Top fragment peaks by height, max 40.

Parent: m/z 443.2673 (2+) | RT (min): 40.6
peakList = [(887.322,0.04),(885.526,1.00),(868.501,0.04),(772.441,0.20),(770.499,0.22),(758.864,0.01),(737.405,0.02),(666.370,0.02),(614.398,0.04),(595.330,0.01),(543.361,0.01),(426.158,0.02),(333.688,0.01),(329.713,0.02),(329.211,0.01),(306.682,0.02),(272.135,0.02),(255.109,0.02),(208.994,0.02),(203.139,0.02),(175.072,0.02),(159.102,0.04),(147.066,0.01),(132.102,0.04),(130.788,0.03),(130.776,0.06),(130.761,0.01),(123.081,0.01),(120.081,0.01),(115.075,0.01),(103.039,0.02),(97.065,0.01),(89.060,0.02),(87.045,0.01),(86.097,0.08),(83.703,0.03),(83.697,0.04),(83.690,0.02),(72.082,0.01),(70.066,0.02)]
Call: DRALRAAL 0.95
Modifications: none | Precursor mass error: +1.0 ppm | Explained intensity: 67% | Backbone bonds with an ion: 6 of 7 | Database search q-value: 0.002 | Taxon: Homo sapiens | Neutral mass: 884.520 Da | Order taken from the database: L4-R5
Interpreted peaks:
  86.097 imm. L/I
  132.102 y1
  203.139 y2
  255.109 b2-NH3
  272.135 b2
  306.682 b5++
  333.688 b6-NH3++
  543.361 y5
  595.330 b5-NH3
  614.398 y6
  666.370 b6-NH3
  737.405 b7-NH3
  770.499 y7
  885.526 p

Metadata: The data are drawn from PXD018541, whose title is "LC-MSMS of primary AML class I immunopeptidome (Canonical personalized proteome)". The sample under study is from Homo sapiens. Recorded for this sample: material: leukemic blasts; clinical group: acute myeloid leukemia; extract: MHC class I peptides. The peptides under study were measured in the absence of a protease digestion step. Spectrometer: Q Exactive HF.